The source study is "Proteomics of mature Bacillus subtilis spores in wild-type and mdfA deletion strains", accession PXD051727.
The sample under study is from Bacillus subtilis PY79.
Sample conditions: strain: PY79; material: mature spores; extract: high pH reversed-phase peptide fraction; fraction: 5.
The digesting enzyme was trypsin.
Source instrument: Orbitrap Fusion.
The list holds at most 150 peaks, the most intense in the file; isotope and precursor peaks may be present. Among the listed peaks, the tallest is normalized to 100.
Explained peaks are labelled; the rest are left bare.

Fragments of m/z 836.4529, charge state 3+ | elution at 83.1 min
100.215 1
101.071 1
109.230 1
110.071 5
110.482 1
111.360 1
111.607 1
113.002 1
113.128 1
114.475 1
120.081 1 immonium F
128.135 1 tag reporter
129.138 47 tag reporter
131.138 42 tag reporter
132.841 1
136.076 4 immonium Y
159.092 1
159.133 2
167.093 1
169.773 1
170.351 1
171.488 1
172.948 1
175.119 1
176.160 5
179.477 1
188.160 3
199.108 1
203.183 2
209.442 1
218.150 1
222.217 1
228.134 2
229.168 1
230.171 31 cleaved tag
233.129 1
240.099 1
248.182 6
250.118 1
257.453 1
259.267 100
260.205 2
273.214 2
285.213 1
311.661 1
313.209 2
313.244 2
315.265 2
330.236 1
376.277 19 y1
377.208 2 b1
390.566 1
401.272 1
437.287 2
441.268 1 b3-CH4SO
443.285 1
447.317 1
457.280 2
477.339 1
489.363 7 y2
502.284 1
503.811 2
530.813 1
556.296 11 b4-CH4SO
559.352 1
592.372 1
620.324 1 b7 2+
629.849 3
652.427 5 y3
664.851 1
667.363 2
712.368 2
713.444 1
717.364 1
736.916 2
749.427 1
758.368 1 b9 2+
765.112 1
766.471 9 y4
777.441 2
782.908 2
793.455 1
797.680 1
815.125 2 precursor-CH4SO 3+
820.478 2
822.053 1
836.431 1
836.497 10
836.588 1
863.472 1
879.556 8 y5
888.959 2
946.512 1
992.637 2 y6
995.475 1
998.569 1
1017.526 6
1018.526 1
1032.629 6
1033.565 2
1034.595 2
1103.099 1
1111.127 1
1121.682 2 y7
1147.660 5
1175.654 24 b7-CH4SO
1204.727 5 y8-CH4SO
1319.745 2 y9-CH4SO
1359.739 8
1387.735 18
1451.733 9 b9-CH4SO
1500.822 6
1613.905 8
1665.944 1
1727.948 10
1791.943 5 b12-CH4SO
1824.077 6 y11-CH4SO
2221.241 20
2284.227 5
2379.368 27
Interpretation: (+229.16)-M(+15.99)AGDK(+229.16)FDM(+15.99)EILNYIK(+229.16)
Estimated confidence: fairly confident
Modifications: a TMT 6/10/11-plex tag on the N-terminus, oxidation on M1, a TMT 6/10/11-plex tag on K5, oxidation on M8 and a TMT 6/10/11-plex tag on K15
Mass error: -2.0 ppm
Intensity explained: 42%
Bonds covered: 9 of 14
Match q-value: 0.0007
Protein: Cell shape-determining protein Mbl (mbl, P39751)
Residues: 177-191
Precursor neutral mass: 2506.337 Da
Stretches of unproven order: A2-D7